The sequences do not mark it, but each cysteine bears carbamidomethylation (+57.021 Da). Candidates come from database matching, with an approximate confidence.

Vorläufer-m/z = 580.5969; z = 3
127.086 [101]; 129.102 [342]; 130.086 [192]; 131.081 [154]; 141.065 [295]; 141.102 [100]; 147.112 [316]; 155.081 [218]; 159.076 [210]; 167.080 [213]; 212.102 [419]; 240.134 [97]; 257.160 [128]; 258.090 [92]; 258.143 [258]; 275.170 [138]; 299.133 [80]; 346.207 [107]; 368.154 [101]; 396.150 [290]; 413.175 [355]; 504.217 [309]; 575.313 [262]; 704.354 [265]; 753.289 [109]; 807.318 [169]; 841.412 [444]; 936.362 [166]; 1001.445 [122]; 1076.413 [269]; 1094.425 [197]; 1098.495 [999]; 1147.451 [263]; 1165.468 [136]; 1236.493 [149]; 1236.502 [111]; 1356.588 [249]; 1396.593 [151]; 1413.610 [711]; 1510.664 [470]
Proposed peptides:
1. ASAPGSGNPCHEASAAQK - high, 99%
Mods: only the fixed ones | Chemical formula: C69H110N24O27S | Theoretical neutral mass: 1738.7693 Da | Intensity explained: 78% | Source protein: Dermcidin (DCD, P81605) | Taxon: Homo sapiens | Order not shown by the fragments: A1-S2, S6-N8, S14-A15
Marked peaks:
127.086  internal PG-CO
129.102  y1-H2O
130.086  y1-NH3
131.081  a2
141.065  b2-H2O
147.112  y1
155.081  internal PG
159.076  b2
212.102  b3-H2O
257.160  y2-H2O
258.090  internal PC
258.143  y2-NH3
275.170  y2
299.133  internal PGSG
346.207  y3
413.175  internal PGSGN
575.313  y6
704.354  y7
841.412  y8
1001.445  y9
1098.495  y10
1147.451  b12-H2O
1165.468  b12
1236.502  b13
1356.588  y13
1396.593  y14-NH3
1413.610  y14
1510.664  y15

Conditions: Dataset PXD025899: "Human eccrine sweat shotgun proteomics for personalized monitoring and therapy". Origin (species): Homo sapiens. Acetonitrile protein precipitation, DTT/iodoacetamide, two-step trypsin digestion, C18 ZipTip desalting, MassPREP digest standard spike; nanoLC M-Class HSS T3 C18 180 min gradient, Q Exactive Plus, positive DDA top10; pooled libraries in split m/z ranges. The sample: material: eccrine sweat; clinical group: healthy. Proteins were cut into peptides with trypsin. The instrument used was Q Exactive Plus. These are deconvoluted peaks, so an ion of higher charge, the precursor included, can appear at its 1+ m/z.